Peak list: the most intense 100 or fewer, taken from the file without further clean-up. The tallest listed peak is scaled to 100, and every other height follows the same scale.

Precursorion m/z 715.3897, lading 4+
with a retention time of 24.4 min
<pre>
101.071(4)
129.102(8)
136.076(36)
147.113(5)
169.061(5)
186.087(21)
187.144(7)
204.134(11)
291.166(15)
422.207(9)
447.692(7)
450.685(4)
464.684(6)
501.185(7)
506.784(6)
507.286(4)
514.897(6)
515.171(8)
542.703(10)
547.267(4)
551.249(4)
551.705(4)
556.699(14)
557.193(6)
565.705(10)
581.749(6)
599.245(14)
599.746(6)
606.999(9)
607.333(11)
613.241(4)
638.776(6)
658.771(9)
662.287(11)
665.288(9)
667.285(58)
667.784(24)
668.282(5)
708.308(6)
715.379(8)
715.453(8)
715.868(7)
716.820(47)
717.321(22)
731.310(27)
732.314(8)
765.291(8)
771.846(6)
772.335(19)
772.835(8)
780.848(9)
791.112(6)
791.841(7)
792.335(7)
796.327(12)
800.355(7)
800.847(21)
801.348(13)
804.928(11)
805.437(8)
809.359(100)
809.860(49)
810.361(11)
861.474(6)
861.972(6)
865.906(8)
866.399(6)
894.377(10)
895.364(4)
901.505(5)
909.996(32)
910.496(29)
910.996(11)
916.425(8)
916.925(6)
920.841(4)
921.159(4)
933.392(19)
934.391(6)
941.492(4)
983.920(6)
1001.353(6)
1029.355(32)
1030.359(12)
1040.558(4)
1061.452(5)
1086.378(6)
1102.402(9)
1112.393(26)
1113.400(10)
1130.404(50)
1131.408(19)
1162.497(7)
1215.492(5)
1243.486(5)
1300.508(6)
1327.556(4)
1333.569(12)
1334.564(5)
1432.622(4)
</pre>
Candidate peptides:
1. VGNAM[Oxidation]PLKNVPLGTSVHNIEIRPGSGGK: 90%
Modified residues: oxidation on M5; Chemical formula: C123H208N38O38S; Bonds covered: 6 of 27; Protein: Large ribosomal subunit protein uL2 (rplB, B2UMT7); Position in protein: 126-153; Observed mass: 2857.530 Da
Explained peaks:
* 147.113 = y1
* 204.134 = y2
* 804.928 = y16^2
* 861.474 = y17^2
* 909.996 = y18^2
* 606.999 = y18^3
* 941.492 = b9
* 1040.558 = b10
* 129.102 = a2
* 607.333 = y18^3 isotope
* 861.972 = y17^2 isotope
* 910.496 = y18^2 isotope
* 910.996 = y18^2 2nd isotope

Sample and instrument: The sample was sourced from Akkermansia muciniphila ATCC BAA-835. The proteins had been digested by trypsin. Run on Orbitrap Exploris 480, fragmented with HCD.